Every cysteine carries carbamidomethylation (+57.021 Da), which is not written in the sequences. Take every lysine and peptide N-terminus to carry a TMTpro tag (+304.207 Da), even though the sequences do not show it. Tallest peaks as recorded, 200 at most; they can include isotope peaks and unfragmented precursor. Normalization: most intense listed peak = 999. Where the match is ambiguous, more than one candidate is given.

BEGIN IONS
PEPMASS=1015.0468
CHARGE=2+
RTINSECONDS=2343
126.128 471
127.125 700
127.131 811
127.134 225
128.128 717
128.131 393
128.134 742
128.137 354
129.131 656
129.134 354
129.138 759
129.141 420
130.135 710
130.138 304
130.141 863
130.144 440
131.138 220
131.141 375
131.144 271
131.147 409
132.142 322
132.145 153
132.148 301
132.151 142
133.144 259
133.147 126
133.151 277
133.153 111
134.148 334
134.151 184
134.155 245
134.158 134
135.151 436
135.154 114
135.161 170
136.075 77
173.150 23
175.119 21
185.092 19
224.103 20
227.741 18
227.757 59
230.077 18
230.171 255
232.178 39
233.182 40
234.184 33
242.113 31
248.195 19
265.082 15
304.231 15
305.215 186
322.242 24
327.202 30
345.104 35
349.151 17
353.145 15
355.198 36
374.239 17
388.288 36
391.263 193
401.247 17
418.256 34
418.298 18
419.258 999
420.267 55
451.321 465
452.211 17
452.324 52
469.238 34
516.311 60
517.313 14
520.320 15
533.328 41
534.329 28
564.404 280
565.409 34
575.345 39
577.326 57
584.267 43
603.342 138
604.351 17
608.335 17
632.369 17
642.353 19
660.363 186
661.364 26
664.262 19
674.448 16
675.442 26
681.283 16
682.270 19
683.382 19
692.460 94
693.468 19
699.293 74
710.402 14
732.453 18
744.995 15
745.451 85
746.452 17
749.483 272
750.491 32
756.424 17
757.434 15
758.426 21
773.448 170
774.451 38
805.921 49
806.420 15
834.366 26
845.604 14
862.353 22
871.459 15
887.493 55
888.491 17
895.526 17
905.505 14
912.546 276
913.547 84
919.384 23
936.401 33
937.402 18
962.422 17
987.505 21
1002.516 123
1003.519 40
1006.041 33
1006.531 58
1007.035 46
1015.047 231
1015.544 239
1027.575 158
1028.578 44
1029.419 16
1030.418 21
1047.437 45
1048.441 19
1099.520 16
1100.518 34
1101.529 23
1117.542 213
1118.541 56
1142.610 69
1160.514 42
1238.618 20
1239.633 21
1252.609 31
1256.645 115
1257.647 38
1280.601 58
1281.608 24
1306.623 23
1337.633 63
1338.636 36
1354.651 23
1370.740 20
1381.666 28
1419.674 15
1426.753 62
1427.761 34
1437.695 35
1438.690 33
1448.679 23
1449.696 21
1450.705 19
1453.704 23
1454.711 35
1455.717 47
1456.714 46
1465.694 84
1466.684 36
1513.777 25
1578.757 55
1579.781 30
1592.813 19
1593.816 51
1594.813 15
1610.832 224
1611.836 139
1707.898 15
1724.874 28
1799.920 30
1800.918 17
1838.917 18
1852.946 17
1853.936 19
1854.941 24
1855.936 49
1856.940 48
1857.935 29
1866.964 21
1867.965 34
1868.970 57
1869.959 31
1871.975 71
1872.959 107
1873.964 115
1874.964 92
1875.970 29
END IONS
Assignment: NPSGINDDYGQLK (99%)
Modifications: only the fixed ones
Error: +0.9 ppm
Intensity explained: 88%
Cleavages seen: 12 of 12
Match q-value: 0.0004
Protein match: Nibrin (NBN, O60934)
Organism: Homo sapiens
Precursor neutral mass: 2028.079 Da
Fragment assignments: y1 451.32; y2 564.40; y3 692.46; y4 749.48; y5 912.55; y6 1027.58; y7 1142.61; y8 1256.65; y10 1426.75; y11 1513.78; y12 1610.83; y12++ 805.92; b1 419.26; b2 516.31; b3 603.34; b4 660.36; b5 773.45; b6 887.49; b7 1002.52; b8 1117.54; b9 1280.60; b10 1337.63; b11 1465.69; b12 1578.76; y3-H2O 674.45; y3-NH3 675.44; y4-NH3 732.45; y5-NH3 895.53; y12-H2O 1592.81; y12-NH3 1593.82; b4-H2O 642.35; b5-NH3 756.42; b8-NH3 1100.52; a1 391.26; a3 575.35; a4 632.37; a5 745.45; a9 1252.61; a11 1437.70; prec-H2O++ 1006.04; prec-NH3++ 1006.53; prec++ 1015.05; int PS 185.09; int PSG-H2O 224.10; int ND 230.08; int PSG 242.11; int NDD 345.10; int YGQ 349.15; int PSGI 355.20; int PSGIN 469.24; int PSGIND 584.27; imm Y 136.08; cleaved tag 305.22; reporter ion 126.13; reporter ion 127.13; reporter ion 127.13; reporter ion 127.13; reporter ion 128.13; reporter ion 128.13; reporter ion 128.13; reporter ion 128.14; reporter ion 129.13; reporter ion 129.13; reporter ion 129.14; reporter ion 129.14; reporter ion 130.14; reporter ion 130.14; reporter ion 130.14; reporter ion 130.14; reporter ion 131.14; reporter ion 131.14; reporter ion 131.14; reporter ion 131.15; reporter ion 132.14; reporter ion 132.15; reporter ion 132.15; reporter ion 132.15; reporter ion 133.14; reporter ion 133.15; reporter ion 133.15; reporter ion 133.15; reporter ion 134.15; reporter ion 134.15; reporter ion 134.16; reporter ion 134.16; reporter ion 135.15; reporter ion 135.15; reporter ion 135.16; y1 iso1 452.32; b2 iso1 517.31; y2 iso1 565.41; b3 iso1 604.35; b4 iso1 661.36; y3 iso1 693.47; a5 iso1 746.45; y4 iso1 750.49; b5 iso1 774.45; y12++ iso1 806.42; b6 iso1 888.49; y5 iso1 913.55; b7 iso1 1003.52; prec-NH3++ iso1 1007.04; prec++ iso1 1015.54; y6 iso1 1028.58; b8-NH3 iso1 1101.53; b8 iso1 1118.54; y8 iso1 1257.65; b9 iso1 1281.61; b10 iso1 1338.64; y10 iso1 1427.76; a11 iso1 1438.69; y12-NH3 iso1 1594.81; y12 iso1 1611.84

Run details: The specimen is from Homo sapiens. The sample: material: cells. Proteins were cut into peptides with trypsin. The technique used to fragment the peptides was HCD.